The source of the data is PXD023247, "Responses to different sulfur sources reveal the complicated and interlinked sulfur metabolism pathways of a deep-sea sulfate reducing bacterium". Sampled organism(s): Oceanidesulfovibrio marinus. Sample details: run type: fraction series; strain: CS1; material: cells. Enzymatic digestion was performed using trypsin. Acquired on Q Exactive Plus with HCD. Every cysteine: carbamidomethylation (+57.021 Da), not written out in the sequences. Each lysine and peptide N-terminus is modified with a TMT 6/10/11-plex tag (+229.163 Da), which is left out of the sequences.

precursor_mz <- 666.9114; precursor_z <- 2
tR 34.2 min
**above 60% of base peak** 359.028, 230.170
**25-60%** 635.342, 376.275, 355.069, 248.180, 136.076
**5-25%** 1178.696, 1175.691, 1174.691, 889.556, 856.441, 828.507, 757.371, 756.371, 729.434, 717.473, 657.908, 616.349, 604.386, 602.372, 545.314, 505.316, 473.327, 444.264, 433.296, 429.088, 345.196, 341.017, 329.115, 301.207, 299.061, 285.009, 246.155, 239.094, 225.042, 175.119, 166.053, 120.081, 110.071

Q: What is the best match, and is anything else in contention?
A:
* DVTAIVEK, 99%

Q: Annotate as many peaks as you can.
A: 230.17 cleaved tag | 376.28 y1 | 345.20 b1 | 604.39 y3 | 616.35 b4 | 729.43 b5 | 505.32 y2 | 444.26 b2 | 657.91 p-H2O^2 | 545.31 b3 | 889.56 y6 | 828.51 b6 | 717.47 y4

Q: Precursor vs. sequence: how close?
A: The theoretical value, m/z 666.9106, yields a relative error of +1.2 ppm.

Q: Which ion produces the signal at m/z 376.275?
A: Assignment for m/z 376.275: y1, i.e. the last residue (K), charge 1+.

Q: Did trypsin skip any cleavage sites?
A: No, none.